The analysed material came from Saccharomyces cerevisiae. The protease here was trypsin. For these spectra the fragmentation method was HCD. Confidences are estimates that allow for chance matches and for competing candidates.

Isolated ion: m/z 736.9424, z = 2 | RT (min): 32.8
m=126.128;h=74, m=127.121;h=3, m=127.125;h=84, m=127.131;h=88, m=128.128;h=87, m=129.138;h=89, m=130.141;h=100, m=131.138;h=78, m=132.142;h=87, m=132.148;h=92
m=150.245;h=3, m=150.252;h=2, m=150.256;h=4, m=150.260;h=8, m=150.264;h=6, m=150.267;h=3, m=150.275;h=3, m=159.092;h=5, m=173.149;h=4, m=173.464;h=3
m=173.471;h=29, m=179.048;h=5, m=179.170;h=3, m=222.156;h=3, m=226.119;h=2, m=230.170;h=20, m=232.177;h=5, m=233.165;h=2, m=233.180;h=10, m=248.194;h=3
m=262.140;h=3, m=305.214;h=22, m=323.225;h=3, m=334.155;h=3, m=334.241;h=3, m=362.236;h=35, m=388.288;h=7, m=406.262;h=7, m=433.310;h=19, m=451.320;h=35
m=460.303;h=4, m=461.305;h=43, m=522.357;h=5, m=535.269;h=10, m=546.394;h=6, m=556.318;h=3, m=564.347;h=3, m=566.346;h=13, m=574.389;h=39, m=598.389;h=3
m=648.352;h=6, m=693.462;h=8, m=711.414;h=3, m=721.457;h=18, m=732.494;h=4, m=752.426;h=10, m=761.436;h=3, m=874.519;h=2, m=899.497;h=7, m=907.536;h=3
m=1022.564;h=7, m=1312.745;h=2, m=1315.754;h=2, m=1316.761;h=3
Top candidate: (+304.21)-GVLFWDK(+304.21)
P(correct): 0.99
Not ruled out: none
Modified residues: an iTRAQ 8-plex tag on the N-terminus and an iTRAQ 8-plex tag on K7; Formula: C57[13C]14H109N15[15N]2O16; Theoretical neutral mass: 1471.8649 Da; Precursor error: +3.7 ppm; Intensity explained: 22%; Bonds covered: 6 of 6; Species: Saccharomyces cerevisiae; Stretches of unproven order: none
Assigned peaks:
m=126.128;h=74 unassigned, m=127.121;h=3 unassigned, m=127.125;h=84 unassigned, m=127.131;h=88 unassigned, m=128.128;h=87 unassigned, m=129.138;h=89 unassigned, m=130.141;h=100 unassigned, m=131.138;h=78 unassigned, m=132.142;h=87 unassigned, m=132.148;h=92 unassigned
m=150.245;h=3 unassigned, m=150.252;h=2 unassigned, m=150.256;h=4 unassigned, m=150.260;h=8 unassigned, m=150.264;h=6 unassigned, m=150.267;h=3 unassigned, m=150.275;h=3 unassigned, m=159.092;h=5 Imm-W, m=173.149;h=4 unassigned, m=173.464;h=3 unassigned
m=173.471;h=29 unassigned, m=179.048;h=5 unassigned, m=179.170;h=3 unassigned, m=222.156;h=3 unassigned, m=226.119;h=2 unassigned, m=230.170;h=20 unassigned, m=232.177;h=5 unassigned, m=233.165;h=2 unassigned, m=233.180;h=10 unassigned, m=248.194;h=3 unassigned
m=262.140;h=3 unassigned, m=305.214;h=22 whole tag, m=323.225;h=3 unassigned, m=334.155;h=3 unassigned, m=334.241;h=3 a1, m=362.236;h=35 b1, m=388.288;h=7 unassigned, m=406.262;h=7 unassigned, m=433.310;h=19 a2, m=451.320;h=35 y1
m=460.303;h=4 unassigned, m=461.305;h=43 b2, m=522.357;h=5 unassigned, m=535.269;h=10 unassigned, m=546.394;h=6 a3, m=556.318;h=3 unassigned, m=564.347;h=3 unassigned, m=566.346;h=13 y2, m=574.389;h=39 b3, m=598.389;h=3 unassigned
m=648.352;h=6 unassigned, m=693.462;h=8 a4, m=711.414;h=3 unassigned, m=721.457;h=18 b4, m=732.494;h=4 unassigned, m=752.426;h=10 y3, m=761.436;h=3 unassigned, m=874.519;h=2 unassigned, m=899.497;h=7 y4, m=907.536;h=3 b5
m=1022.564;h=7 b6, m=1312.745;h=2 unassigned, m=1315.754;h=2 unassigned, m=1316.761;h=3 unassigned